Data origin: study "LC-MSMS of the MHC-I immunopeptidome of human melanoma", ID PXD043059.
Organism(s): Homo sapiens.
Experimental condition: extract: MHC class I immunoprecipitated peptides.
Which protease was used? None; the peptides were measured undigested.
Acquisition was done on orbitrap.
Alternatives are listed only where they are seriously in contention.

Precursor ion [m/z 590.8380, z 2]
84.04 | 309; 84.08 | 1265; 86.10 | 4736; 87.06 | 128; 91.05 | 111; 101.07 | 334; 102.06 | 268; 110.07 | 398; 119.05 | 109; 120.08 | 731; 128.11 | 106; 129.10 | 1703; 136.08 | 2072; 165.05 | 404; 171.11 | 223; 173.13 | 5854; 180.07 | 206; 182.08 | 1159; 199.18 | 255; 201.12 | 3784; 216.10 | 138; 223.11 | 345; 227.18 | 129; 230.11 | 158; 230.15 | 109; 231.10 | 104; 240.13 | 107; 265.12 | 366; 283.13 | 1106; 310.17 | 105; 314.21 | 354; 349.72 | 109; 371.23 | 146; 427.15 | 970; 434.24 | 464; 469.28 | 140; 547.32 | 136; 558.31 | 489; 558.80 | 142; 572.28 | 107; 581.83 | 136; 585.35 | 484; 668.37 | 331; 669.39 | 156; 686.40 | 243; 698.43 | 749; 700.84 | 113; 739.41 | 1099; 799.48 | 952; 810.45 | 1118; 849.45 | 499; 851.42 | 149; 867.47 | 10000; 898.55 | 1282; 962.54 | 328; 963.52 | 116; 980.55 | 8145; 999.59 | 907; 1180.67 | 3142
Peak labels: 182.08 (y1+ +Y), 283.13 (y2+ +T), 668.37 (y5+ +RTK), 739.41 (y6+ +A), 810.45 (y7+ +A), 867.47 (y8+ +G), 434.24 (y8++), 980.55 (y9+ +I), 547.32 (y10++ +L), 201.12 (b2+ +SL), 314.21 (b3+ +I), 371.23 (b4+ +G), 898.55 (b9+), 999.59 (b10+ +T), 265.12 (y2-H2O+), 849.45 (y8-H2O+), 962.54 (y9-H2O+), 963.52 (y9-NH3+), 173.13 (a2+), 581.83 (p-H2O++), 1180.67 (p+), 171.11 (internal IG), 199.18 (internal LI-CO), 227.18 (internal LI), 230.15 (internal TK), 84.08 (K-NH3 immonium), 86.10 (L/I immonium), 136.08 (Y immonium)
Putative IDs:
1) SLIGAARTKTY	99%
Bond coverage: 8 of 10
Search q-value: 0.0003
Protein's organism: Homo sapiens
Residues whose order the peaks leave open: R7-K9